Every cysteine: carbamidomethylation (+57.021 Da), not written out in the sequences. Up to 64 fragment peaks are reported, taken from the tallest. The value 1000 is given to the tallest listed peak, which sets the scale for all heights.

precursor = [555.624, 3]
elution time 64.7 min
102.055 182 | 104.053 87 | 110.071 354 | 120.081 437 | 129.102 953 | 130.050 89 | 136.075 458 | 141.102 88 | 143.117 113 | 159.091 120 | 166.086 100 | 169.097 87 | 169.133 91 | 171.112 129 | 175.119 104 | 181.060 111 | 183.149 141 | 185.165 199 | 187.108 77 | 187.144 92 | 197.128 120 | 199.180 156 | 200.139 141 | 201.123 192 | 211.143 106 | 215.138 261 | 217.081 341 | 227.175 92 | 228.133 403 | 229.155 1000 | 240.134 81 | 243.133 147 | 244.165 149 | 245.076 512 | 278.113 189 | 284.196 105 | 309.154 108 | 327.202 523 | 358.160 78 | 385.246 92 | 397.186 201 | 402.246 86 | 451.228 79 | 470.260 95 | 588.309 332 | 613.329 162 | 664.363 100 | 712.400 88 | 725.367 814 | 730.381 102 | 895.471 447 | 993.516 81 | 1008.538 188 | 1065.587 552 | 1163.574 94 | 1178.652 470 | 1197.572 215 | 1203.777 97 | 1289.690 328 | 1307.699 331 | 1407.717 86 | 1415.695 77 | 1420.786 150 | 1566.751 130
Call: DEIELGLGIHGEAGVR (99%)
PTMs: none
Formula: C71H117N21O25
Share of listed intensity explained: 36%
From protein: Triokinase/FMN cyclase (Tkfc, Q8VC30)
Order taken from the database: D1-E2, L5-L7, G8-I9, G11-E12, A13-V15
Annotated peaks:
102.055 182 "imm. E" | 104.053 87 "?" | 110.071 354 "imm. H" | 120.081 437 "?" | 129.102 953 "?" | 130.050 89 "?" | 136.075 458 "?" | 141.102 88 "?" | 143.117 113 "?" | 159.091 120 "?" | 166.086 100 "?" | 169.097 87 "?" | 169.133 91 "?" | 171.112 129 "?" | 175.119 104 "y1+" | 181.060 111 "?" | 183.149 141 "?" | 185.165 199 "?" | 187.108 77 "?" | 187.144 92 "?" | 197.128 120 "?" | 199.180 156 "?" | 200.139 141 "?" | 201.123 192 "?" | 211.143 106 "?" | 215.138 261 "?" | 217.081 341 "a2+" | 227.175 92 "?" | 228.133 403 "internal-GLG" | 229.155 1000 "?" | 240.134 81 "?" | 243.133 147 "?" | 244.165 149 "?" | 245.076 512 "b2+" | 278.113 189 "?" | 284.196 105 "internal-LGL" | 309.154 108 "?" | 327.202 523 "?" | 358.160 78 "b3+" | 385.246 92 "?" | 397.186 201 "?" | 402.246 86 "y4+" | 451.228 79 "?" | 470.260 95 "?" | 588.309 332 "y6+" | 613.329 162 "?" | 664.363 100 "?" | 712.400 88 "?" | 725.367 814 "y7+" | 730.381 102 "?" | 895.471 447 "y9+" | 993.516 81 "?" | 1008.538 188 "?" | 1065.587 552 "?" | 1163.574 94 "?" | 1178.652 470 "y12+" | 1197.572 215 "?" | 1203.777 97 "?" | 1289.690 328 "y13-H2O+" | 1307.699 331 "y13+" | 1407.717 86 "?" | 1415.695 77 "?" | 1420.786 150 "y14+" | 1566.751 130 "?"

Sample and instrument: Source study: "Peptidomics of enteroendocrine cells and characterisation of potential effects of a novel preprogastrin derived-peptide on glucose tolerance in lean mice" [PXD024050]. Sample from Mus musculus. Enzyme field: none; sample not digested. Analysis was carried out on Q Exactive.